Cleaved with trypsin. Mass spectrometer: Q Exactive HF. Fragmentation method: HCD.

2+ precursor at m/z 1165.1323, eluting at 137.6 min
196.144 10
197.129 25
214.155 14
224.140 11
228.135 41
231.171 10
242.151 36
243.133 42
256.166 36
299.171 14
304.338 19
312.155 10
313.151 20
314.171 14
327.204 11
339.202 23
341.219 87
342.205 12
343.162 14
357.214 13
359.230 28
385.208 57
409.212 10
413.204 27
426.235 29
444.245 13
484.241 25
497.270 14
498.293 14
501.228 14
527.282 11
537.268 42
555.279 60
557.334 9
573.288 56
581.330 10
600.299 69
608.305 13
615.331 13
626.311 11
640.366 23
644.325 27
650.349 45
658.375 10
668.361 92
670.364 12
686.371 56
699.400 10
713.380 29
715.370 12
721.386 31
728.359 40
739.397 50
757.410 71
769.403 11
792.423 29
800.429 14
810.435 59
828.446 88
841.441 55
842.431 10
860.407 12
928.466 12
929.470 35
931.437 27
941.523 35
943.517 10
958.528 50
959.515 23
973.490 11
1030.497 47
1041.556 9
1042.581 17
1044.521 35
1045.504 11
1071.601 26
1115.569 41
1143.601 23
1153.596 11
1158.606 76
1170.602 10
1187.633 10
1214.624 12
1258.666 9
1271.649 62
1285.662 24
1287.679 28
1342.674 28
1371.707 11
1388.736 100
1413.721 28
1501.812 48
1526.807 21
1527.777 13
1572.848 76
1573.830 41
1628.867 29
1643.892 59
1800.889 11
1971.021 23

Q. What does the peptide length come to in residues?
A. 23 residues long.

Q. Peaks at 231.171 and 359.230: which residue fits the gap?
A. Observed difference: 128.059. Matching residue: glutamine (Q). Residue mass: 128.059.

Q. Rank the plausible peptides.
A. AALESTLAAITESLKEGDAVQLV
Assignment confidence: confident

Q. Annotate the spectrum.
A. {"y13": 1388.736, "b7-H2O": 668.361, "b9": 828.446, "y3-H2O": 341.219, "y15": 1572.848, "b8": 757.410, "b6-H2O": 555.279, "y16": 1643.892, "b9-H2O": 810.435, "b4": 385.208, "b7": 686.371, "b6": 573.288, "y9": 958.528, "b8-H2O": 739.397, "y14": 1501.812, "internal LE": 243.133, "internal VQ": 228.135, "b3": 256.166, "internal QL": 242.151, "b10": 941.523, "b16": 1628.867, "y12": 1287.679, "y3": 359.230, "y10": 1071.601, "b20": 1971.021, "b11": 1042.581, "internal GDAV": 343.162, "internal ALE": 314.171, "internal QL-CO": 214.155, "internal AVQ": 299.171, "a4": 357.214, "y3-NH3": 342.205, "y13-NH3": 1371.707, "b12-H2O": 1153.596, "y2": 231.171, "a7": 658.375, "b13": 1258.666}

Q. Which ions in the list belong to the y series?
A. y2, y3, y9, y10, y12, y13, y14, y15 and y16.

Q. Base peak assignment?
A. The ion y13 accounts for m/z 1388.736: the last 13 residues (TESLKEGDAVQLV), charge 1+.

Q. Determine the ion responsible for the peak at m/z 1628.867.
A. The peak at m/z 1628.867 comes from b16, that is, the first 16 residues (AALESTLAAITESLKE), charge 1+.

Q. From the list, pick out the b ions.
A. b3, b4, b6, b7, b8, b9, b10, b11, b13, b16 and b20.